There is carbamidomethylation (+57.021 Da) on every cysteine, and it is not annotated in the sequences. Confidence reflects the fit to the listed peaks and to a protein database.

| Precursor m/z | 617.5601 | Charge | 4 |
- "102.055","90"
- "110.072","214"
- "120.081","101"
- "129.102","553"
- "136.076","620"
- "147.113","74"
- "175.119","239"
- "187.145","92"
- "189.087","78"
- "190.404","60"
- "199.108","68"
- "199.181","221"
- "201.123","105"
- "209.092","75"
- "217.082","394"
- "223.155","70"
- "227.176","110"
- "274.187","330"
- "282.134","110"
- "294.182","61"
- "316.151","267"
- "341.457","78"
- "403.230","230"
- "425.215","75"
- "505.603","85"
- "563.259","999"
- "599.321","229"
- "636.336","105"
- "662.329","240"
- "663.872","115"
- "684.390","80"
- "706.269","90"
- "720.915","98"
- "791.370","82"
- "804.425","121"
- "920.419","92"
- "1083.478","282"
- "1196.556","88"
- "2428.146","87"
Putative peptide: IIKDDVYTSVHIYEEVCEVR (prob. 99%)
PTMs: only the fixed ones
Elemental formula: C109H171N27O36S
Monoisotopic mass: 2466.2101 Da
Mass error: +0.5 ppm
Matched intensity: 60%
Bond coverage: 11 of 19
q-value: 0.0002
Precursor neutral mass: 2466.211 Da
Order not shown by the fragments: K3-V6, Y7-H11
Ion assignments: immonium E at 102.055 | immonium H at 110.072 | immonium Y at 136.076 | y1 at 175.119 | internal TS at 189.087 | a2 at 199.181 | b2 at 227.176 | y2 at 274.187 | y4²⁺ at 282.134 | y3 at 403.230 | internal TSVH at 425.215 | y4 at 563.259 | b11²⁺ at 636.336 | y5 at 662.329 | b6 at 684.390 | y6 at 791.370 | y7 at 920.419 | y8 at 1083.478 | y9 at 1196.556

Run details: The analysed material came from Nautilia sp. PV-1. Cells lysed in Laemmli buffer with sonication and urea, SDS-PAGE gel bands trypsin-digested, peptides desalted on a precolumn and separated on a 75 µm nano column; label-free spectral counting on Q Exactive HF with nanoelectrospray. The sample: strain: PV-1; material: cells; genome: NZ_CP026530. The protease used was trypsin. Instrument = Q Exactive HF.